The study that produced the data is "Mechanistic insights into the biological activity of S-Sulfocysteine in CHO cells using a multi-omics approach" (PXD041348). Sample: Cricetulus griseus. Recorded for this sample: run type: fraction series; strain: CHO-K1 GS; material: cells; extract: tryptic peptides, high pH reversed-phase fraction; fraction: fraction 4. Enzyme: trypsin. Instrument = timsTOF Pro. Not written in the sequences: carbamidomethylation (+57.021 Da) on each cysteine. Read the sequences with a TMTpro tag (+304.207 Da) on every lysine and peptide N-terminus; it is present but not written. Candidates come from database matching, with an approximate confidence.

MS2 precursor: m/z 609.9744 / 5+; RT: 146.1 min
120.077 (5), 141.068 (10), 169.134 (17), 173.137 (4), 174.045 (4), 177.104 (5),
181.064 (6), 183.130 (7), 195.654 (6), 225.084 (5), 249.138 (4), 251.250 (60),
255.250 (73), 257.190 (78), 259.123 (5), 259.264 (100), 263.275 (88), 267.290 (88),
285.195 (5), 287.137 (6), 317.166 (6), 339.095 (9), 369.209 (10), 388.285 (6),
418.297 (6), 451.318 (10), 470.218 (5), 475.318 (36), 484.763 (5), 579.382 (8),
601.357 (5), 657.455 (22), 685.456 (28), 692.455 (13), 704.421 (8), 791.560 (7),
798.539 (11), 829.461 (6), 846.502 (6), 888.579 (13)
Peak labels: y1 +K (451.318) | y2 +Q (579.382) | y3 +L (692.455) | y5 +PV (888.579) | b1 +I (418.297) | b2 +G (475.318) | b4 +PI (685.456) | b5 +L (798.539) | a4 (657.455)
Plausible peptides:
1. IGPILDTNALQGEVKPVLQK - probable, 90%
Modifications: only the fixed ones
Monoisotopic mass: 3044.8419 Da
Precursor error: -2.1 ppm
Backbone bonds with an ion: 8 of 19
Protein match: Protein phosphatase 2, regulatory subunit A, beta (Ppp2r1b, A0A8C2N0K7)
Position in protein: 530-549
Protein's organism: Cricetulus griseus
Residues the ladder does not order: P3-I4, D6-K15, P16-V17